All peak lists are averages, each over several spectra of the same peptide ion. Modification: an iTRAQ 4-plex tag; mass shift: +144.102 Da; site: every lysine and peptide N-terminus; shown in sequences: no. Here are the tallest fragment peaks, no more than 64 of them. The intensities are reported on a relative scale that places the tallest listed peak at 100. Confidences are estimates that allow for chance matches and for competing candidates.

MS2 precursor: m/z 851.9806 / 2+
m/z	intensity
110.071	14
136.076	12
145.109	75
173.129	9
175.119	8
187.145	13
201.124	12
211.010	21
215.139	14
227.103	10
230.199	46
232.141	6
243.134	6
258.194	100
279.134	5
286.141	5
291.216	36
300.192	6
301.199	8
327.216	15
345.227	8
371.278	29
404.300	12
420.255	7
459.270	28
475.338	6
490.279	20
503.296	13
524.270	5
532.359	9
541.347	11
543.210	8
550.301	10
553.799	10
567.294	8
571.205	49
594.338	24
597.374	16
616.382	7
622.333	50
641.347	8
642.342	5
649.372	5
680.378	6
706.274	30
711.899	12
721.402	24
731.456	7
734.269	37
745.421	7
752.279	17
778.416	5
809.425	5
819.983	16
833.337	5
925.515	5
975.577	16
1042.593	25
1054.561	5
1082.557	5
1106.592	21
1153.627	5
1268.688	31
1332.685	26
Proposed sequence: LLPEPSIEIM[+15.9949]EK
P(correct): 99%
Not ruled out: none found
Elemental formula: C71[13C]6H131N15[15N]2O23S; Intensity explained: 45%; Cleavages seen: 8 of 11; Order not shown by the fragments: P3-E4, P5-I7
Peaks accounted for:
| m/z | ion |
|---|---|
| 145.109 | tag ion |
| 230.199 | a1+ |
| 258.194 | b1+ |
| 291.216 | y1+ |
| 371.278 | b2+ |
| 420.255 | y2+ |
| 503.296 | y3-CH4SO+ |
| 524.270 | internal PEPSI |
| 553.799 | y8++ |
| 567.294 | y3+ |
| 597.374 | b4+ |
| 616.382 | y4-CH4SO+ |
| 680.378 | y4+ |
| 745.421 | y5-CH4SO+ |
| 809.425 | y5+ |
| 819.983 | p-CH4SO++ |
| 1042.593 | y8-CH4SO+ |
| 1106.592 | y8+ |
| 1268.688 | y10-CH4SO+ |
| 1332.685 | y10+ |

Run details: organism=Plasmodium falciparum. Fragmentation was done with HCD.